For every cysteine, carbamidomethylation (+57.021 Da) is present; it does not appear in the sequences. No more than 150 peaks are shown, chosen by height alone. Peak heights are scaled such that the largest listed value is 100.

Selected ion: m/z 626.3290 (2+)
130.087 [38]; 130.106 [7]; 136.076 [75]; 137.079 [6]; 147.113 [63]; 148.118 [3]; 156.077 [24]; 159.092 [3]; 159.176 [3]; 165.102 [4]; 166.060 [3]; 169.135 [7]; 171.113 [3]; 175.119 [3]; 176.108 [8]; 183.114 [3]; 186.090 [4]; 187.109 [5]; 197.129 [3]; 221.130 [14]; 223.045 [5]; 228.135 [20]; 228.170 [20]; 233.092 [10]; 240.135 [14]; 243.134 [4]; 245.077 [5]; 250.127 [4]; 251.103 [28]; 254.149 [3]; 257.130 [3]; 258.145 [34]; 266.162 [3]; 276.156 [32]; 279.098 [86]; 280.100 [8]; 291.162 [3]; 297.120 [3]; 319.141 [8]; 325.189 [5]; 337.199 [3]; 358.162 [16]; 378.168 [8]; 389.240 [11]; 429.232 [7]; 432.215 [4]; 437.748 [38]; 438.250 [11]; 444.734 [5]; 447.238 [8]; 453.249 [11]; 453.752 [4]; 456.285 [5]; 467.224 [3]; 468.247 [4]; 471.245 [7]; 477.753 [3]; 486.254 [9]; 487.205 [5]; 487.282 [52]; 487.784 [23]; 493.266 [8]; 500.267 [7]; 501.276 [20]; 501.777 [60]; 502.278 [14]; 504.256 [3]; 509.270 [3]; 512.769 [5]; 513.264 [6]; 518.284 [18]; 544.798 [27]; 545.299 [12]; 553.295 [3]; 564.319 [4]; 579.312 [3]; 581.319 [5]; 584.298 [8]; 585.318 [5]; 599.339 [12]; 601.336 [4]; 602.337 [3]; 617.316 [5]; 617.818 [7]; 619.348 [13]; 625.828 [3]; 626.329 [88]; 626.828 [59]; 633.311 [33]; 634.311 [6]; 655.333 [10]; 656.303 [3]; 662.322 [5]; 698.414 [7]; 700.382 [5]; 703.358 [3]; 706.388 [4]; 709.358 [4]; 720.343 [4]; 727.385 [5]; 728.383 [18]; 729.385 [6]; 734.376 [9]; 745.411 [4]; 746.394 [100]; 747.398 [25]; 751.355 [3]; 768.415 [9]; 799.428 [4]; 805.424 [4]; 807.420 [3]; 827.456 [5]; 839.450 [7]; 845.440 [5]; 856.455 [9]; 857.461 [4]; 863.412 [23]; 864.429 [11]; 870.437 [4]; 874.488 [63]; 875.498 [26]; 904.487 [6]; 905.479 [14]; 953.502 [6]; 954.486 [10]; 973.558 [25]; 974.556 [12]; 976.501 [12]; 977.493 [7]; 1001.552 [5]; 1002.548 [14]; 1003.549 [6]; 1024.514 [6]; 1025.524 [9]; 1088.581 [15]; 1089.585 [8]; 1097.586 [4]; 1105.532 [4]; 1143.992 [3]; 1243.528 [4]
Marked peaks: 147.113 (y1 +K) | 276.156 (y2 +E) | 389.240 (y3 +I) | 518.284 (y4 +E) | 633.311 (y5 +D) | 746.394 (y6 +L) | 874.488 (y7 +K) | 437.748 (y7++) | 973.558 (y8 +V) | 487.282 (y8++) | 1088.581 (y9 +D) | 544.798 (y9++) | 279.098 (b2 +YD) | 378.168 (b3 +V) | 619.348 (b5 +KL) | 734.376 (b6 +D) | 863.412 (b7 +E) | 432.215 (b7++) | 976.501 (b8 +I) | 130.087 (y1-NH3) | 258.145 (y2-H2O) | 500.267 (y4-H2O) | 728.383 (y6-H2O) | 429.232 (y7-NH3++) | 601.336 (b5-H2O) | 251.103 (a2) | 617.818 (precursor-NH3++) | 626.329 (precursor++) | 228.170 (internal-VK) | 243.134 (internal-EI) | 245.077 (internal-DE) | 358.162 (internal-LDE) | 456.285 (internal-DVKL) | 471.245 (internal-LDEI) | 486.254 (internal-KLDE) | 487.205 (internal-DEIE) | 136.076 (imm(Y)) | 137.079 (imm(Y) isotope) | 148.118 (y1 isotope) | 280.100 (b2 isotope) | 438.250 (y7++ isotope) | 487.784 (y8++ isotope) | 545.299 (y9++ isotope) | 602.337 (b5-H2O isotope) | 626.828 (precursor++ isotope) | 634.311 (y5 isotope) | 729.385 (y6-H2O isotope) | 747.398 (y6 isotope) | 875.498 (y7 isotope) | 974.556 (y8 isotope) | 1089.585 (y9 isotope)
Putative IDs:
1) YDVKLDEIEK (99%)
Modifications: none
Precursor mass error: +3.2 ppm
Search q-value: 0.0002

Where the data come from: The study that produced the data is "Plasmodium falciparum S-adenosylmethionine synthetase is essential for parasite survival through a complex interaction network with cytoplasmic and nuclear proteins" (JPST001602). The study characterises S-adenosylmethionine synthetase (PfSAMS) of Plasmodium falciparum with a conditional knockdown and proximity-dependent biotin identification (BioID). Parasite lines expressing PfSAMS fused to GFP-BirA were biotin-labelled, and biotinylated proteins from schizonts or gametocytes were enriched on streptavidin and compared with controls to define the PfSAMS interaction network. Conditions of this sample: organism: Plasmodium falciparum; strain: NF54; extract: streptavidin pull-down of biotinylated proteins; method: nanoLC-MS/MS Orbitrap Exploris 480 DDA positive mode. Protein digestion was performed with trypsin. Fragmentation = HCD.